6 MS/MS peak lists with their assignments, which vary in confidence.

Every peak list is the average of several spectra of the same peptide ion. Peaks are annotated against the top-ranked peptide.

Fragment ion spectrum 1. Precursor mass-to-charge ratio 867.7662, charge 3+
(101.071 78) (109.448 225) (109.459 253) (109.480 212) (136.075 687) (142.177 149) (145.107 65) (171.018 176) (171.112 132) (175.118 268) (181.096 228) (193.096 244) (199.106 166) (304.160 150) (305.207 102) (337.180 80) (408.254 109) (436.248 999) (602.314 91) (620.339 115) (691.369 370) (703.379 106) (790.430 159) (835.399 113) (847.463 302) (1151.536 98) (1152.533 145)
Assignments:
101.071 → Q immonium
136.075 → Y immonium
171.112 → internal-AV
175.118 → y1
181.096 → internal-PT-H2O
199.106 → internal-PT
304.160 → y2
305.207 → tag ion
408.254 → a1
436.248 → b1
602.314 → b3-H2O
620.339 → b3
691.369 → b4
790.430 → b5
835.399 → y7
847.463 → b6
1152.533 → y10
Rank 1: [+304.2054]-MPSAVGYQPTLSTEMGTLQ[+0.9840]ER - 75%; or [+304.2054]-MPSAVGYQ[+0.9840]PTLSTEMGTLQER - 15%

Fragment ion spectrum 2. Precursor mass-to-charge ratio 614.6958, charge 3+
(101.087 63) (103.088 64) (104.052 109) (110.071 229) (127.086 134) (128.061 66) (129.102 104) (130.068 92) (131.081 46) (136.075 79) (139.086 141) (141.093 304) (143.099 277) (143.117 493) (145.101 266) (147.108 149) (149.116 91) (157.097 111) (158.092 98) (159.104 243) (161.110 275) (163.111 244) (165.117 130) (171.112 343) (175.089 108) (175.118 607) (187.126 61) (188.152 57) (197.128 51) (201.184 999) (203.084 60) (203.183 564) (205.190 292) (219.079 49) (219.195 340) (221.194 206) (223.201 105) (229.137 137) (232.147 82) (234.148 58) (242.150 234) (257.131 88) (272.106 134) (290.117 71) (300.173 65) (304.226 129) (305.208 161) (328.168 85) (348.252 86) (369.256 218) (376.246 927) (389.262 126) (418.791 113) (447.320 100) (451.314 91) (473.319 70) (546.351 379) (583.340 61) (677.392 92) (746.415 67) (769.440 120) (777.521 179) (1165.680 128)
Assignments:
104.052 → M immonium
158.092 → y1-NH3
175.118 → y1
272.106 → internal-AMS-H2O
290.117 → internal-AMS
305.208 → tag ion
348.252 → a1
376.246 → b1
389.262 → y4++
447.320 → a2
546.351 → b3
583.340 → y8++
677.392 → b4
746.415 → b5-H2O
777.521 → y4
1165.680 → y8
Rank 1: [+304.2054]-AVAMSATEGLK[+304.2054]R - 90%

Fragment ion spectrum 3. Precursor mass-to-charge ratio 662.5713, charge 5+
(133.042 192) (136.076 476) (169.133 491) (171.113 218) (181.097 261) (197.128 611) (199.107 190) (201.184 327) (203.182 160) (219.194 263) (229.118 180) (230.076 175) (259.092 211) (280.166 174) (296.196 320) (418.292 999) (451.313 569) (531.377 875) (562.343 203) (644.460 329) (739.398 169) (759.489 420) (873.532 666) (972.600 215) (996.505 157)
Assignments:
133.042 → C(cam) immonium
136.076 → Y immonium
169.133 → internal-PV-CO
171.113 → internal-TP-CO
181.097 → internal-TP-H2O
197.128 → internal-PV
199.107 → internal-TP
229.118 → internal-ID
230.076 → internal-DN
259.092 → internal-EE
296.196 → internal-PVV
418.292 → b1
451.313 → y1
531.377 → b2
562.343 → y2-NH3
644.460 → b3
739.398 → y3
759.489 → b4
873.532 → b5
972.600 → b6
996.505 → y6
Rank 1: [+304.2054]-LLIDNVEELLPVVYTPTVGEAC[+57.0215]QK[+304.2054] - 90%

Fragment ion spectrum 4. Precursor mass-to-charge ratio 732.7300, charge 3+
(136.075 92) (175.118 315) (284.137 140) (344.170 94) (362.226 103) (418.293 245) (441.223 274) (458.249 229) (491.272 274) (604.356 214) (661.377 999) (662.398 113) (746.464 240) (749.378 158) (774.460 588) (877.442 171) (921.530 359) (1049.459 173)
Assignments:
175.118 → y1
284.137 → internal-PW
344.170 → y2-NH3
362.226 → b1
441.223 → y3-NH3
458.249 → y3
491.272 → b2
604.356 → b3
661.377 → b4
746.464 → a5
749.378 → y6
774.460 → b5
921.530 → b6
1049.459 → y9
Rank 1: [+304.2054]-GELGIFLIGDQSGFPWR - 99%

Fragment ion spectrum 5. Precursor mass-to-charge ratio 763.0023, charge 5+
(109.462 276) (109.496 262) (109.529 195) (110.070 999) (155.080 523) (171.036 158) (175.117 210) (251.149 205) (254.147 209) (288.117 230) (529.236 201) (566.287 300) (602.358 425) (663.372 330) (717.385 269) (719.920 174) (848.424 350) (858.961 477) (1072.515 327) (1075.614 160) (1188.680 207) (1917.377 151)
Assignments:
110.070 → H immonium
155.080 → internal-PG
175.117 → y1
251.149 → internal-LH
254.147 → internal-PGV
288.117 → internal-TAD
529.236 → internal-HLYD
566.287 → b2
602.358 → y6
663.372 → b9++
717.385 → y7
719.920 → b10++
848.424 → y8
858.961 → b12++
1072.515 → y10
1075.614 → b7
1188.680 → b8
Rank 1: [+304.2054]-M[+15.9949]NPLVSLLHLYDVVNAPGVTADVSHMDTGAVVR - 90%

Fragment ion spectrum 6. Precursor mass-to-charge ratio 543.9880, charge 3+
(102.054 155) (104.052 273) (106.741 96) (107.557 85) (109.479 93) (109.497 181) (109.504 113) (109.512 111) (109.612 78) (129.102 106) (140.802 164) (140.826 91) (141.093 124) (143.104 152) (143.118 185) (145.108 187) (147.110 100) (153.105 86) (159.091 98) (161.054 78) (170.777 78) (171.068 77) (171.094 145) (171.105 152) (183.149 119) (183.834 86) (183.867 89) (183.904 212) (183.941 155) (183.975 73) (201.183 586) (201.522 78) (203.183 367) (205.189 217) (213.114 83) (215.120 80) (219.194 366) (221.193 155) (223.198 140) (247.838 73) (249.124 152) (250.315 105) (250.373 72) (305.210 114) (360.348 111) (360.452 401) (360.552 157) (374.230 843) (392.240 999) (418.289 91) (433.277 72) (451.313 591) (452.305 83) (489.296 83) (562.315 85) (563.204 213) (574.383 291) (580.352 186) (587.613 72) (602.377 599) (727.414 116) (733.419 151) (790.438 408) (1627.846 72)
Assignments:
102.054 → E immonium
104.052 → M immonium
305.210 → tag ion
392.240 → b1
451.313 → y1
489.296 → b2
562.315 → y7-H2O++
574.383 → a3
580.352 → y2
602.377 → b3
727.414 → y3
733.419 → b4
790.438 → b5
Rank 1: [+304.2054]-SPLMGIFEK[+304.2054] - 50%; or [+304.2054]-SPLMGLFEK[+304.2054] - 50%

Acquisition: The sample originates from Arabidopsis thaliana. Fragmentation = HCD.